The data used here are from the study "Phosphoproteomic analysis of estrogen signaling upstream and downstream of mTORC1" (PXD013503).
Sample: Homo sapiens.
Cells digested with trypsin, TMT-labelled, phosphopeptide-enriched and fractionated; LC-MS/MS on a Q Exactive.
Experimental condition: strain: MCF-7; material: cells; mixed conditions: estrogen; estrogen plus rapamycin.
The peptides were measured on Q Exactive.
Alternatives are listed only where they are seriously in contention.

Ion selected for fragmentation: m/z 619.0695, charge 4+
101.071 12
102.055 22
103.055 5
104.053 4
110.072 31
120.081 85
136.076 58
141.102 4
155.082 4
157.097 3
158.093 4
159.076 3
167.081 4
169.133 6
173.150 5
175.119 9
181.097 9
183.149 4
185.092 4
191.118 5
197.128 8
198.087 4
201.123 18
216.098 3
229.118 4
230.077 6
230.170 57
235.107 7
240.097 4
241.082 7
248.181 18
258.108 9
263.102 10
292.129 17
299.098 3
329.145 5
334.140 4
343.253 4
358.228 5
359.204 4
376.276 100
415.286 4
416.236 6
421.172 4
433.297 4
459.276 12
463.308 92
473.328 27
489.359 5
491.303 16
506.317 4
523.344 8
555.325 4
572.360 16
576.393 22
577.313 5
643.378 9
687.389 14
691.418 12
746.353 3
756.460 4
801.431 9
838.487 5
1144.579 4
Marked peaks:
m/z 376.28: y(1) +K[+229.1629]
m/z 463.31: y(2) +S
m/z 576.39: y(3) +I
m/z 691.42: y(4) +D
m/z 838.49: y(5) +F
m/z 358.23: b(1) +[+229.1629]-Q
m/z 459.28: b(2) +T
m/z 572.36: b(3) +I
m/z 687.39: b(4) +D
m/z 801.43: b(5) +N
m/z 1144.58: b(9)
m/z 198.09: int(SQ-H2O)
m/z 201.12: int(IS)
m/z 216.10: int(SQ)
m/z 229.12: int(ID)
m/z 230.08: int(DN)
m/z 235.11: int(AY)
m/z 240.10: int(QE-H2O)
m/z 258.11: int(QE)
m/z 263.10: int(FD)
m/z 292.13: int(YQ)
m/z 329.15: int(QEA)
m/z 334.14: int(AFD)
m/z 421.17: int(YQE)
m/z 101.07: imm. Q
m/z 102.06: imm. E
m/z 120.08: imm. F
m/z 136.08: imm. Y
m/z 230.17: tag ion
Peptide candidates:
1. [+229.1629]-QTIDNSQGAYQEAFDISK[+229.1629] 99%
Calculated mass: 2472.2538 Da | Precursor mass error: -2.0 ppm | Cleavages seen: 11 of 17 | Species: Homo sapiens | Observed mass: 2472.249 Da | Order taken from the database: S6-A9, Y10-A13